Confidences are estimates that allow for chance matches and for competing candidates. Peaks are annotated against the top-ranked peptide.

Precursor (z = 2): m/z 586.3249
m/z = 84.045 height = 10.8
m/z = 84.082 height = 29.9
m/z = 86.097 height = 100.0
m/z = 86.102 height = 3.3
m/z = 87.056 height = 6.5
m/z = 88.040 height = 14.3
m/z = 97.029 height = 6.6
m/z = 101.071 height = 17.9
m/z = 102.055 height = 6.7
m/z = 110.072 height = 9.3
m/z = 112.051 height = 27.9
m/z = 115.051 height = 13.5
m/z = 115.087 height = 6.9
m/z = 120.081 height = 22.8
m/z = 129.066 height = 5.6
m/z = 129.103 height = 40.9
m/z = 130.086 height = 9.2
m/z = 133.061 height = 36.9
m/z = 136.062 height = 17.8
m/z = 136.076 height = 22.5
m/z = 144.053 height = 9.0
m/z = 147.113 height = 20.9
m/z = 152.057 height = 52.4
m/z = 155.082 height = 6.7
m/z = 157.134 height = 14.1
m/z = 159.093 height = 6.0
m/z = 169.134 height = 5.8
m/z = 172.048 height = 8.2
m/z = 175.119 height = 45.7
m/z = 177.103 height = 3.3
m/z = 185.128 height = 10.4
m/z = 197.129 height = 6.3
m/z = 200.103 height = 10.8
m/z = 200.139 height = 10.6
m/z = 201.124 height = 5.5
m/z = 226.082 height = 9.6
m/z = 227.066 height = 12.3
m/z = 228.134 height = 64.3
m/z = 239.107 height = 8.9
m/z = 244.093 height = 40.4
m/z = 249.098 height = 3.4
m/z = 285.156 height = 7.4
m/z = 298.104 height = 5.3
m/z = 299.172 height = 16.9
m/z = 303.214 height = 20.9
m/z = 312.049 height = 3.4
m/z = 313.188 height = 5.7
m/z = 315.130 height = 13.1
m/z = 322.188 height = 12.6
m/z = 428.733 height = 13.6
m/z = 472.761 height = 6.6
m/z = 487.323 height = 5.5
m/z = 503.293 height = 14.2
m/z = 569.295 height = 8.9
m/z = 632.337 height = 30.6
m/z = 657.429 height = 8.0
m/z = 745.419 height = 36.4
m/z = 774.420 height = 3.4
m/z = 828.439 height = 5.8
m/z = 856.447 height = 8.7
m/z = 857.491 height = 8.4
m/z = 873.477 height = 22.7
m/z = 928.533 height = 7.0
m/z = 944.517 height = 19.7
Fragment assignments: {"175.119": "y1 +R", "303.214": "y2 +K", "503.293": "y4 +AE", "632.337": "y5 +E", "745.419": "y6 +L", "873.477": "y7 +Q", "944.517": "y8 +A", "472.761": "y8^2+", "115.051": "b1 +[Carbamyl]-A", "228.134": "b2 +L", "299.172": "b3 +A", "856.447": "y7-NH3", "428.733": "y7-NH3^2+", "87.056": "a1", "200.139": "a2", "157.134": "int LA-CO", "185.128": "int LA", "200.103": "int AQ", "313.188": "int LAQ", "84.045": "immonium E-H2O", "84.082": "immonium K-NH3", "86.097": "immonium L/I", "101.071": "immonium Q", "102.055": "immonium E"}
Sequence: [Carbamyl]-ALAQLEAEKR
Confidence in the match: confident, 99%
Modifications: carbamylation on the N-terminus
Molecular formula: C49H86N16O17
Calculated monoisotopic mass: 1170.6357 Da
Precursor mass error: -0.4 ppm
Share of listed intensity explained: 51%
Protein: Rootletin (CROCC, Q5TZA2)
Location: 1853-1862
Precursor neutral mass: 1170.635 Da
Stretches of unproven order: A7-E8

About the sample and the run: Sample from Homo sapiens. The sample: material: lung tissue; clinical group: lung squamous cell carcinoma tumor; method: label-free LC-MS/MS, Q Exactive, basic reversed-phase fractionation; fraction: bRPLC fraction 05. The proteins underwent trypsin digestion. Peptide fragmentation: HCD.